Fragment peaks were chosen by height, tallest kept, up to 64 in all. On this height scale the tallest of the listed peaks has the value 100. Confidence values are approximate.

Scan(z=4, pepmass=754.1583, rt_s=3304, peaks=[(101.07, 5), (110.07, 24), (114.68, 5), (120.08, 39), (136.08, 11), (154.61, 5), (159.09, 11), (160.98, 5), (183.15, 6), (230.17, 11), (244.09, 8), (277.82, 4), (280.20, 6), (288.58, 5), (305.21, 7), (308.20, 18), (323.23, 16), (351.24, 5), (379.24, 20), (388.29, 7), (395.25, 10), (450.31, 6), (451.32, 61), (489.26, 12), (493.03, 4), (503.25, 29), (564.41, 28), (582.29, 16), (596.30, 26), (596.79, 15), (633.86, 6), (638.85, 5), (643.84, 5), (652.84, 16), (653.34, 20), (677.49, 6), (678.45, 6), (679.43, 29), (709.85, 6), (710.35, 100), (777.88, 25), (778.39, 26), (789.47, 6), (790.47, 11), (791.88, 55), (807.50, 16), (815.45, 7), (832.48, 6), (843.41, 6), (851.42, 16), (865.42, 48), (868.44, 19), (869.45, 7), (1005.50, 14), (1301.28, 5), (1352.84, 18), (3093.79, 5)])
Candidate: [TMTpro]-FSEAEHWLDYFPPLAVQDLK[TMTpro]
Probability correct: 0.99
Modified residues: a TMTpro tag on the N-terminus and a TMTpro tag on K20
Error: +5.3 ppm
Intensity explained: 69%
Backbone bonds with an ion: 11 of 19
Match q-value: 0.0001
Stretches of unproven order: F1-E5, P12-V16
Interpreted peaks:
101.07 → immonium Q
110.07 → immonium H
120.08 → immonium F
136.08 → immonium Y
159.09 → immonium W
244.09 → int QD
305.21 → intact tag
308.20 → int PPL
379.24 → int PPLA
395.25 → y_4-18^2+
451.32 → y_1
503.25 → b_6^2+
564.41 → y_2
596.30 → b_7^2+
643.84 → b_8-18^2+
652.84 → b_8^2+
653.34 → b_8^2+ isotope
679.43 → y_3
710.35 → b_9^2+
790.47 → y_4-17
791.88 → b_10^2+
807.50 → y_4
865.42 → b_11^2+
868.44 → b_5
1005.50 → b_6

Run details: Sample organism: Mus musculus. Conditions of this sample: material: medial prefrontal cortex. Protein digestion was performed with trypsin. Spectra from Orbitrap Fusion Lumos.